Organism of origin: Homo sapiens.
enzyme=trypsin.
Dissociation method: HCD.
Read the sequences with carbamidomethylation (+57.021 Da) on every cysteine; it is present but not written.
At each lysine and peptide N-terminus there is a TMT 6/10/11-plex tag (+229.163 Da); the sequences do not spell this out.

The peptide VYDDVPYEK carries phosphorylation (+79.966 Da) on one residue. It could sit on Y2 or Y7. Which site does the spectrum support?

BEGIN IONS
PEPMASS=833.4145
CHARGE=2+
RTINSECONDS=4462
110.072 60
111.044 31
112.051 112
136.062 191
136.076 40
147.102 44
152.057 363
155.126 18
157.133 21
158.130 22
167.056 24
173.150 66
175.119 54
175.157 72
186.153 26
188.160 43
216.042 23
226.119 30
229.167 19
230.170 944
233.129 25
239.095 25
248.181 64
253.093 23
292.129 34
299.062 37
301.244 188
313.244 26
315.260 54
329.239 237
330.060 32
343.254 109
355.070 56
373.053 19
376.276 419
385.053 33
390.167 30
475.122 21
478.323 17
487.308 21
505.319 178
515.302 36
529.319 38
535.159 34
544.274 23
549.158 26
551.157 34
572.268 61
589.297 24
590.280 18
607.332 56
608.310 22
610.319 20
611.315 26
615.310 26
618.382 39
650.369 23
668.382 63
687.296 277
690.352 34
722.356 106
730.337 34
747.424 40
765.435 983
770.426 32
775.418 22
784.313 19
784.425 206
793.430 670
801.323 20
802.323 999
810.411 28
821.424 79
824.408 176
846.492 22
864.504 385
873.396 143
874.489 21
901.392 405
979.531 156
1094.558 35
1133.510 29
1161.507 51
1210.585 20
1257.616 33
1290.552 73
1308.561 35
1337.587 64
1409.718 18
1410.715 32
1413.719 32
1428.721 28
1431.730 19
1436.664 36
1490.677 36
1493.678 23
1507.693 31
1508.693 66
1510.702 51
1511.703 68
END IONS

Localized to Y2: VY[+79.9663]DDVPYEK. Localization to Y2 is in line with y4 at 765.435, b4 at 802.323 and b5 at 901.392; localization to Y7 is not.

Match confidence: 0.99
Interpreted peaks: 376.276 [y1]; 505.319 [y2]; 668.382 [y3]; 765.435 [y4]; 864.504 [y5]; 979.531 [y6]; 1094.558 [y7]; 1337.587 [y8]; 329.239 [b1]; 572.268 [b2]; 687.296 [b3]; 802.323 [b4]; 901.392 [b5]; 1161.507 [b7]; 1290.552 [b8]; 487.308 [y2-H2O]; 650.369 [y3-H2O]; 747.424 [y4-H2O]; 846.492 [y5-H2O]; 784.313 [b4-H2O]; 301.244 [a1]; 544.274 [a2]; 873.396 [a5]; 1133.510 [a7]; 784.425 [precursor-H3PO4(2+)]; 824.408 [precursor-H2O(2+)]; 390.167 [int. PYE]; 136.076 [imm. Y]; 216.042 [imm. Y(ph)]; 230.170 [intact tag]